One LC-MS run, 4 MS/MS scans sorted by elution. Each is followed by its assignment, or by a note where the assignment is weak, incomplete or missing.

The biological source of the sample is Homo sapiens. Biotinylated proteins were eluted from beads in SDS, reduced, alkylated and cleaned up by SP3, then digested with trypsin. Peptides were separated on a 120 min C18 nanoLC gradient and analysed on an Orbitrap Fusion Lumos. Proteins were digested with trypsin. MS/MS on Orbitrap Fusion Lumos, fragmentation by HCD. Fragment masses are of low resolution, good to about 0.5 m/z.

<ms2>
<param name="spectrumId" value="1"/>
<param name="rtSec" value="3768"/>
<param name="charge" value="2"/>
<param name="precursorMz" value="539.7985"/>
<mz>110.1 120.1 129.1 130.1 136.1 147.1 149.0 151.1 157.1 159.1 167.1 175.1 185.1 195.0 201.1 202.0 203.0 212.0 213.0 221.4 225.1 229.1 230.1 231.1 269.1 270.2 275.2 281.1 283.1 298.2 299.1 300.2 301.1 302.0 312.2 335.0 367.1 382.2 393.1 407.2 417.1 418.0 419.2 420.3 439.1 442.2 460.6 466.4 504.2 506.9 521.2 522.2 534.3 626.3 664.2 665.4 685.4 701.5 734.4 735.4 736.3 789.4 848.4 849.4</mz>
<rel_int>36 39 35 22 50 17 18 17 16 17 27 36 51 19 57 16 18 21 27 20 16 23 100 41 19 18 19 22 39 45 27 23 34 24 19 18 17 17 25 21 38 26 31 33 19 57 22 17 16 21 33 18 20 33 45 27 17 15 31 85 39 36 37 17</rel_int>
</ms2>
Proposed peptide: ETLQVYLGR, 65%; else ASAVYQALQK, 10%; else another sequence or form, 25%
Another sequence also explains some of the peaks.
Annotated peaks for the first candidate: 735.4 is y6; 136.1 is imm Y; 736.3 is y6 M+1; 848.4 is y7; 175.1 is y1; 734.4 is b6; 213.0 is b2-H2O; 203.0 is a2; 849.4 is y7 M+1; 157.1 is y1-H2O

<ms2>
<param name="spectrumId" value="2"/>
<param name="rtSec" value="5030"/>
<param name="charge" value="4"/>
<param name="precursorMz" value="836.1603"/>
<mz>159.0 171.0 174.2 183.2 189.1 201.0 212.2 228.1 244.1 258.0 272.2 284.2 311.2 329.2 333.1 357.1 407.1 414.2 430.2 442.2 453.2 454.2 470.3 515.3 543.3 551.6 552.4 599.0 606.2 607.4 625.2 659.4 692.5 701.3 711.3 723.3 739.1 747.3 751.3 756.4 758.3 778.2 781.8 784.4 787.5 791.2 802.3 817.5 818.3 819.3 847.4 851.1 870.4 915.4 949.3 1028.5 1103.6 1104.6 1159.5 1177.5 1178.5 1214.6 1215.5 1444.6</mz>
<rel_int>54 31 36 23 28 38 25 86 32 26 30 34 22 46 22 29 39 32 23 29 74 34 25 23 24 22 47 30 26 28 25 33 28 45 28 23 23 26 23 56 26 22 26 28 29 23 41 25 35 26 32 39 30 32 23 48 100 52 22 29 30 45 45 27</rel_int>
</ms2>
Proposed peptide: not identified

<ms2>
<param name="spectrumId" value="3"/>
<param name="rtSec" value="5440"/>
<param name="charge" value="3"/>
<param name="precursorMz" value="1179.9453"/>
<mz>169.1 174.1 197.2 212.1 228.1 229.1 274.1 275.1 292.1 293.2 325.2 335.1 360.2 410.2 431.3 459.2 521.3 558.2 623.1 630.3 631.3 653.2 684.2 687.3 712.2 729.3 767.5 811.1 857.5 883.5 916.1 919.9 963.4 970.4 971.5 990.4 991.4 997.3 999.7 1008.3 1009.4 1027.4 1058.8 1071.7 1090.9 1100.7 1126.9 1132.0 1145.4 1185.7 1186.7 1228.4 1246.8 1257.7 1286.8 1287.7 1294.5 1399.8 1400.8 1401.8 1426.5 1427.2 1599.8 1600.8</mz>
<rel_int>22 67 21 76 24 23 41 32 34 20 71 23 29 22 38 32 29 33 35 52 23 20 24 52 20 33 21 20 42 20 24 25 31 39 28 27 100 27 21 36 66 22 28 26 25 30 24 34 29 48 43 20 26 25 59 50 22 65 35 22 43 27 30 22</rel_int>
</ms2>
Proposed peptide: FSGAPNLPVYVVDC(cam)SSSGTSILTGSAIQVQNIKK, 90%
Explained intensity: 41% | Taxon: Homo sapiens
Annotated peaks: 1399.8 is y13; 1286.8 is y12; 687.3 is b7; 630.3 is y5; 1287.7 is y12 M+1; 1185.7 is y11; 1426.5 is y27++; 1186.7 is y11 M+1; 857.5 is y7; 274.1 is b3-H2O; 970.4 is b19++ or y8; 1400.8 is y13 M+1; 292.1 is b3; 729.3 is y6; 275.1 is y2; 1599.8 is y15; 521.3 is y9++; 1246.8 is y24++; 919.9 is b18++; 1126.9 is b22++; 335.1 is a4; 631.3 is y5 M+1; 1600.8 is y15 M+1; 883.5 is b9

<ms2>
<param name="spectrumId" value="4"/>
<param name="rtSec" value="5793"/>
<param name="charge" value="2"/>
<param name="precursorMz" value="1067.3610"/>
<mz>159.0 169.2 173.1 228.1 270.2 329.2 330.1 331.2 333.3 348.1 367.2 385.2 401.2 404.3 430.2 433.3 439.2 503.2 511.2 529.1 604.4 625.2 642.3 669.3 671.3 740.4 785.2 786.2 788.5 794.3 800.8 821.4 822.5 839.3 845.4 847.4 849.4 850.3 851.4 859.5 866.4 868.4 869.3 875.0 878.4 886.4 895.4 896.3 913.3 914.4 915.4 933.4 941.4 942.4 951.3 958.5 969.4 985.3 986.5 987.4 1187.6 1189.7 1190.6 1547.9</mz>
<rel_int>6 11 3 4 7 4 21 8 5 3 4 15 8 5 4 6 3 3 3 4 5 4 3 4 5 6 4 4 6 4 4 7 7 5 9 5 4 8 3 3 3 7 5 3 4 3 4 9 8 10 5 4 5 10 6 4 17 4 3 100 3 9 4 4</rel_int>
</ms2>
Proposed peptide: unassigned